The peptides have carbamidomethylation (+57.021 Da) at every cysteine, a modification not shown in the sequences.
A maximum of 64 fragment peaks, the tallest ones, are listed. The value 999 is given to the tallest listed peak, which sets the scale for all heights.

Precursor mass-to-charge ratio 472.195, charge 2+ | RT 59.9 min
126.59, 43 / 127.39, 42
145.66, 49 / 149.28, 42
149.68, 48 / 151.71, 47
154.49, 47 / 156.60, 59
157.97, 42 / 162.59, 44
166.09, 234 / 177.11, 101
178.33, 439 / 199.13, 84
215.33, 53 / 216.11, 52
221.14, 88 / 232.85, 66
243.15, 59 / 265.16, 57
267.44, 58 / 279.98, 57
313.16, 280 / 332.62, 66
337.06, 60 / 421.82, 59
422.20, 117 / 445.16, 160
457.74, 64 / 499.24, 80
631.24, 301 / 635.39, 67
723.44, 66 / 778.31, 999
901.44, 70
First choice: DAEEWFF
ID confidence: moderate, 80%
Observed mass: 942.375 Da
Fragment ions:
- 166.09: y1
- 313.16: y2
- 499.24: y3
- 445.16: b4
- 631.24: b5
- 778.31: b6

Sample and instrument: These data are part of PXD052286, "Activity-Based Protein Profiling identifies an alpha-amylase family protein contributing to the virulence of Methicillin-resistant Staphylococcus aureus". The sample derives from Staphylococcus aureus. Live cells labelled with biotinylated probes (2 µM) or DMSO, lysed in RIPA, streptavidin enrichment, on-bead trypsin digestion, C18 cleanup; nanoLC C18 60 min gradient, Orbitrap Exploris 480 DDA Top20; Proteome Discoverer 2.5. Recorded for this sample: strain: USA300 JE2; material: cells; medium: tryptic soy agar with 100 mM MgCl2; time: 24 h growth; extract: streptavidin enrichment of probe-labelled proteins. Digestion protease: trypsin. Ions fragmented via CID.